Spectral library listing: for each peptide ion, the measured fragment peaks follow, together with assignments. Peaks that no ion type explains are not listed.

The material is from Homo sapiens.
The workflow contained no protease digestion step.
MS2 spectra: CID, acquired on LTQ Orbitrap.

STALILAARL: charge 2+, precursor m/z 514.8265
[288.203, 5.7] [y2]
[359.239, 7.5] [y3]
[430.277, 8.1] [y4]
[440.275, 6.0] [b9-H2O++]
[449.279, 100.0] [b9++]
[486.292, 6.5] [b5]
[543.358, 8.8] [y5]
[599.378, 8.1] [b6]
[670.414, 7.2] [b7]
[897.550, 20.0] [b9]
Confidence: 99%

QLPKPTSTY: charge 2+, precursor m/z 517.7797
[182.081, 2.8] [y1]
[214.154, 2.3] [a2]
[224.138, 1.5] [b2-H2O]
[226.154, 2.4] [PK internal]
[242.149, 4.3] [b2]
[283.128, 1.6] [y2]
[397.207, 16.3] [y7++]
[450.269, 2.5] [b4-NH3]
[508.772, 100.0] [prec-H2O++]
[568.259, 7.0] [y5]
[612.334, 1.6] [PKPTST internal]
[648.371, 1.2] [b6-NH3]
[696.353, 1.3] [y6]
[735.403, 1.4] [b7-NH3]
[793.407, 24.9] [y7]
[836.449, 5.3] [b8-NH3]
[853.479, 1.5] [b8]
Confidence: 99%

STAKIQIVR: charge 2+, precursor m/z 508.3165
[175.119, 18.4] [y1]
[378.758, 17.2] [y6++]
[387.271, 10.3] [y3]
[414.277, 33.2] [y7++]
[483.293, 8.3] [b5-H2O]
[499.307, 41.6] [prec-H2O++]
[501.308, 12.0] [b5]
[515.330, 52.7] [y4]
[628.414, 100.0] [y5]
[756.508, 15.0] [y6]
[827.546, 15.2] [y7]
Confidence: 99%

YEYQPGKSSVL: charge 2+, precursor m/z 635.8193
[265.117, 6.5] [a2]
[283.176, 7.1] [PGK internal]
[292.128, 10.5] [YQ internal]
[293.112, 17.7] [b2]
[411.234, 4.0] [QPGK internal]
[456.174, 10.1] [b3]
[489.766, 3.4] [y9++]
[561.264, 16.8] [b10-H2O++]
[570.270, 31.4] [b10++]
[584.234, 34.1] [b4]
[626.809, 7.6] [prec-H2O++]
[669.393, 3.4] [y7-H2O]
[687.402, 100.0] [y7]
[798.435, 6.1] [y8-NH3]
[815.463, 6.3] [y8]
[866.402, 5.1] [b7]
[978.521, 18.9] [y9]
[1040.464, 7.4] [b9]
[1139.533, 7.8] [b10]
Confidence: 99%

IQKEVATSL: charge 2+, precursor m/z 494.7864
[219.133, 19.3] [y2]
[225.122, 10.0] [b2-NH3]
[242.149, 27.8] [b2]
[320.181, 7.7] [y3]
[391.218, 14.3] [y4]
[420.234, 13.8] [b8-H2O++]
[429.238, 11.9] [b8++]
[485.781, 32.8] [prec-H2O++]
[598.355, 33.6] [b5]
[669.393, 23.0] [b6]
[747.423, 100.0] [y7]
[770.438, 33.5] [b7]
[858.462, 6.8] [y8-NH3]
[875.484, 9.7] [y8]
Confidence: 99%